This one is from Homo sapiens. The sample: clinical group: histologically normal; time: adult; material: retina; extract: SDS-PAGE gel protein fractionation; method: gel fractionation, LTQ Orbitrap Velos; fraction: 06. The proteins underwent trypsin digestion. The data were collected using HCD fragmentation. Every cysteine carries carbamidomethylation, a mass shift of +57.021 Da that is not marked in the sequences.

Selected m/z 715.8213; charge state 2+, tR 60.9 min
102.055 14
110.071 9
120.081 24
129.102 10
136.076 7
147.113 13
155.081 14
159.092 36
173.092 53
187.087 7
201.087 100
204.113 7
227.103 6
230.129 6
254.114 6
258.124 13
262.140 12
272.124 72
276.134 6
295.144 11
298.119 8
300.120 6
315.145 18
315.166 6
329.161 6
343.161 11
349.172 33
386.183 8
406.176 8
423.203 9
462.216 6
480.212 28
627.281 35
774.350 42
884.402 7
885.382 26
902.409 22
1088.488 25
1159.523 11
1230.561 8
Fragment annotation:
mz,ion
147.113,y1 +K
262.140,y2 +D
349.172,y3 +S
480.212,y4 +M
627.281,y5 +F
774.350,y6 +F
902.409,y7 +Q
1088.488,y8 +W
1159.523,y9 +A
1230.561,y10 +A
201.087,b2 +AE
272.124,b3 +A
343.161,b4 +A
129.102,y1-H2O
884.402,y7-H2O
885.382,y7-NH3
254.114,b3-H2O
173.092,a2
315.166,a4
230.129,internal AW-CO
258.124,internal AW
276.134,internal QF
295.144,internal FF
315.145,internal WQ
329.161,internal AAW
386.183,internal AWQ
423.203,internal QFF
462.216,internal WQF
102.055,imm(E)
120.081,imm(F)
159.092,imm(W)
Proposed peptide: AEAAWQFFMSDK, confident, 99%
Modifications: none
Molecular formula: C66H91N15O19S
Calculated monoisotopic mass: 1429.6336 Da
Precursor error: -3.9 ppm
Bonds covered: 10 of 11
Protein: S-arrestin (SAG, P10523)
Position in protein: 194-205
Species: Homo sapiens
Neutral mass: 1429.628 Da
Order not fixed by the main ion series: A1-E2